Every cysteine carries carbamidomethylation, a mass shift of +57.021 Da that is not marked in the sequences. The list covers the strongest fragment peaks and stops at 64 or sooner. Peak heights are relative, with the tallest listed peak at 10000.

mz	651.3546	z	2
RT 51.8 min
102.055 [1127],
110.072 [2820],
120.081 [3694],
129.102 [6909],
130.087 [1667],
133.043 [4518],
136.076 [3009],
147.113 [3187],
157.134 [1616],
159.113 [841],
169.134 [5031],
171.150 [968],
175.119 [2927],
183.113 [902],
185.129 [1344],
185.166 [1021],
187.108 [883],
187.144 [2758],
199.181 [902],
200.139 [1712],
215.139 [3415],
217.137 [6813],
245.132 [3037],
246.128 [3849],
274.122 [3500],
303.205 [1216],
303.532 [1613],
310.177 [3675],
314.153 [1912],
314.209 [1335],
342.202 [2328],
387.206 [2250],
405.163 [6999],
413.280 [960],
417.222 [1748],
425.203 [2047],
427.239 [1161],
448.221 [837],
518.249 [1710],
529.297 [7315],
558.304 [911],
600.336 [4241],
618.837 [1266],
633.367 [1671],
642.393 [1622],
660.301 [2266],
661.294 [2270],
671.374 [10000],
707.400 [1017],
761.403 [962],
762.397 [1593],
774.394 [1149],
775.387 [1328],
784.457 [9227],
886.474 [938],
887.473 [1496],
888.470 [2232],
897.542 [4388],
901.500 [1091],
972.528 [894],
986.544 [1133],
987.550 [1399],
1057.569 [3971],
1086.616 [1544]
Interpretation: LMCLIAAPEGVK (99%)
Modified residues: only the fixed ones
Elemental formula: C57H100N14O16S2
Calculated mass: 1300.6883 Da
Share of listed intensity explained: 48%
Bonds covered: 8 of 11
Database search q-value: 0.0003
Residues the ladder does not order: L1-M2, P8-E9, G10-V11
Peaks accounted for: 102.06: Imm-E, 129.10: y1-H2O, 130.09: y1-NH3, 133.04: Imm-C(cam), 147.11: y1, 217.14: a2, 245.13: b2, 303.21: y3, 387.21: CLI internal, 405.16: b3, 518.25: b4, 529.30: y5, 600.34: y6, 671.37: y7, 784.46: y8, 897.54: y9, 1057.57: y10

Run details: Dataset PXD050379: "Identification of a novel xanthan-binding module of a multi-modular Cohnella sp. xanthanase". The biological material was derived from Cohnella sp. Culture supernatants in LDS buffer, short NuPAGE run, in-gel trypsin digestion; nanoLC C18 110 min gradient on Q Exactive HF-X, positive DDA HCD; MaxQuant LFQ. Sample details: strain: 56 VKM B-36720; genome: JAZDQE000000000; material: culture supernatant (secretome); extract: in-gel tryptic digest. Enzyme: trypsin. Peptides were fragmented with HCD.